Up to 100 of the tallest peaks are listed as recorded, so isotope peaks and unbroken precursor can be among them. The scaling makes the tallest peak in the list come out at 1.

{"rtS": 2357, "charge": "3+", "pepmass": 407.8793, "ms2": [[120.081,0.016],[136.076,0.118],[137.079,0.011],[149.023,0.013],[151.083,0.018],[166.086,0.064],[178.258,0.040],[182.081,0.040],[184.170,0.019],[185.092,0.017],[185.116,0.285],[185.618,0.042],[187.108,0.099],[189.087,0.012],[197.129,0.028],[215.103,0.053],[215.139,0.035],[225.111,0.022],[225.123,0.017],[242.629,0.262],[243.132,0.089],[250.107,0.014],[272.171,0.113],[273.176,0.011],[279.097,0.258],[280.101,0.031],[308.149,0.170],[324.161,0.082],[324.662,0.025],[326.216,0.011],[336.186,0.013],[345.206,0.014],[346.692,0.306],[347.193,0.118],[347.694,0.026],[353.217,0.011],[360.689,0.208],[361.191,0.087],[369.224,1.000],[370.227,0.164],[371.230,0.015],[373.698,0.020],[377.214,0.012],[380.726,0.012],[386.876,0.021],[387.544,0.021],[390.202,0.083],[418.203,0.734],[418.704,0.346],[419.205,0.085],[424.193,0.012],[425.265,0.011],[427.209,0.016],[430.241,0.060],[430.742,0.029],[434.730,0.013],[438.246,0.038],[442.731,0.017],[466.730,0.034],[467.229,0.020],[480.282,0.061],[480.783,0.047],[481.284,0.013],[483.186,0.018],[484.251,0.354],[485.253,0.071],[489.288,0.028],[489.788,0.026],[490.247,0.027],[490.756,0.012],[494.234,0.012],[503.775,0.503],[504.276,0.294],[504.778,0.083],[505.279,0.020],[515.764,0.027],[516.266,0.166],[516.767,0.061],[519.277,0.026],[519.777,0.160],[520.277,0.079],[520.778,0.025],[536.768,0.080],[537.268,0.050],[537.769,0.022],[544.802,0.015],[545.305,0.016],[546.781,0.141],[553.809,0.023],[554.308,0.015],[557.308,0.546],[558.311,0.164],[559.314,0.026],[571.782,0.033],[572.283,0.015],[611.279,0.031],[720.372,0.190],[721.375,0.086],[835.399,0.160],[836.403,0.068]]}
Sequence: EIKGFYDPPR (prob. 0.99)
Modifications: none; Formula: C57H84N14O16; Precursor error: -2.4 ppm; Backbone bonds with an ion: 4 of 9; Taxon: Homo sapiens; Order not fixed by the main ion series: E1-F5, P9-R10
Assignments: 272.171 y2; 369.224 y3; 185.116 y3++; 484.251 y4; 242.629 y4++; 324.161 y5++; 427.209 b7++; 225.123 b2-H2O; 353.217 b3-H2O; 557.308 b5-H2O; 720.372 b6-H2O; 360.689 b6-H2O++; 835.399 b7-H2O; 418.203 b7-H2O++; 466.730 b8-H2O++; 215.139 a2; 279.097 int YD; 483.186 int GFYD; 120.081 F immonium; 136.076 Y immonium; 137.079 Y immonium isotope; 185.618 y3++ isotope; 243.132 y4++ isotope; 273.176 y2 isotope; 280.101 int YD isotope; 324.662 y5++ isotope; 361.191 b6-H2O++ isotope; 370.227 y3 isotope; 371.230 y3 2nd isotope; 418.704 b7-H2O++ isotope; 419.205 b7-H2O++ 2nd isotope; 467.229 b8-H2O++ isotope; 485.253 y4 isotope; 558.311 b5-H2O isotope; 559.314 b5-H2O 2nd isotope; 721.375 b6-H2O isotope; 836.403 b7-H2O isotope

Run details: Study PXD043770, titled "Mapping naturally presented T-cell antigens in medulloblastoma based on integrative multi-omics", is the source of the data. The sample was prepared from Homo sapiens. Recorded for this sample: material: brain tumor tissue; clinical group: medulloblastoma; extract: HLA class I immunoprecipitation (W6/32). Take into account that no protease digestion was applied to these peptides. Precursors were fragmented using CID; instrument: Orbitrap Fusion Lumos.